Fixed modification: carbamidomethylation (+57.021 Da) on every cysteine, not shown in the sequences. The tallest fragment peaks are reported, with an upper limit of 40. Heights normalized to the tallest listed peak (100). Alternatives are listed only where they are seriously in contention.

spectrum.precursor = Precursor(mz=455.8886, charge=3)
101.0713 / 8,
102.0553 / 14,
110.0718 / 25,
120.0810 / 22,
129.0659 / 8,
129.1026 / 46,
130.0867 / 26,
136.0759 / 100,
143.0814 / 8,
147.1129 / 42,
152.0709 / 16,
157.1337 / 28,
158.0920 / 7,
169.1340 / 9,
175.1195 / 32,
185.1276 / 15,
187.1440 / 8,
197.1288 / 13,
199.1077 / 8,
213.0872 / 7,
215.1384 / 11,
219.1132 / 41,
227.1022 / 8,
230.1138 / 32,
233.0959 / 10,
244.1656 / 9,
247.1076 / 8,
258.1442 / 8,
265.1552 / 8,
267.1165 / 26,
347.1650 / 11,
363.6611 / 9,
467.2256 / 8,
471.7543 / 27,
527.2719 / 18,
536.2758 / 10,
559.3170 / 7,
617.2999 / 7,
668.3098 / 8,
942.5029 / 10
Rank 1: YMEPVREEGQK - 0.90
PTMs: none
Elemental formula: C58H92N16O20S
Monoisotopic mass: 1364.6395 Da
Error: +3.3 ppm
Matched intensity: 47%
Backbone bonds with an ion: 3 of 10
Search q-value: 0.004
Neutral mass: 1364.644 Da
What each peak is: 147.1129 (y1 +K), 942.5029 (y8), 471.7543 (y8^2), 536.2758 (y9^2 +E), 129.1026 (y1-H2O), 130.0867 (y1-NH3), 258.1442 (y2-NH3), 527.2719 (y9-H2O^2), 267.1165 (a2), 101.0713 (immonium Q), 102.0553 (immonium E), 136.0759 (immonium Y)

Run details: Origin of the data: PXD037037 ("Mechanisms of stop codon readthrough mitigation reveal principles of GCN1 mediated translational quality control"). The study's record names Caenorhabditis elegans and Homo sapiens. Digestion enzyme: trypsin. Spectra from Q Exactive HF, fragmentation method HCD.